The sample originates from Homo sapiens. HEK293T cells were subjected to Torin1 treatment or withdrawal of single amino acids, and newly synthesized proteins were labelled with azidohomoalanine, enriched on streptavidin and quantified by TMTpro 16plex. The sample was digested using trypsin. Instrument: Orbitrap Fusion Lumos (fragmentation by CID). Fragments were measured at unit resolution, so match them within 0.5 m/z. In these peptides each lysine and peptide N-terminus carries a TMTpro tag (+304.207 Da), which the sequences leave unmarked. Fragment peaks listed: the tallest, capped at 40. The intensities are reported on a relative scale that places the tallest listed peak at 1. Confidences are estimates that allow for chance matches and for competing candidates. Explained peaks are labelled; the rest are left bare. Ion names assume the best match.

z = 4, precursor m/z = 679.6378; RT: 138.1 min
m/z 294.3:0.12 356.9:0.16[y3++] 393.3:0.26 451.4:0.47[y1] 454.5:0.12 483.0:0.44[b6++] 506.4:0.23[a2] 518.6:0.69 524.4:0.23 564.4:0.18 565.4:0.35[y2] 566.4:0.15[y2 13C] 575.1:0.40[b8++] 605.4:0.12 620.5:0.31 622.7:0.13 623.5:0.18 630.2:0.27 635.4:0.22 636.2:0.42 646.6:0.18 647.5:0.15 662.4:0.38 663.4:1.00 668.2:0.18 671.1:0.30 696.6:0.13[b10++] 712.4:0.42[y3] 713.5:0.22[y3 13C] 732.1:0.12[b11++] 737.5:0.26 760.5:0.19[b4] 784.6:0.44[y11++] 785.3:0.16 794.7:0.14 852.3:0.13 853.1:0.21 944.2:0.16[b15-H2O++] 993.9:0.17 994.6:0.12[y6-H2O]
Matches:
  QTLLFGALQDAQINSVFNK (90%)
Calculated monoisotopic mass: 2714.5252 Da | Explained intensity: 38% | Bonds covered: 8 of 18 | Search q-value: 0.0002 | Source protein: U3 small nucleolar RNA-associated protein 25 homolog (UTP25, Q68CQ4) | Location: 530-548 | Species: Homo sapiens | Neutral mass: 2714.522 Da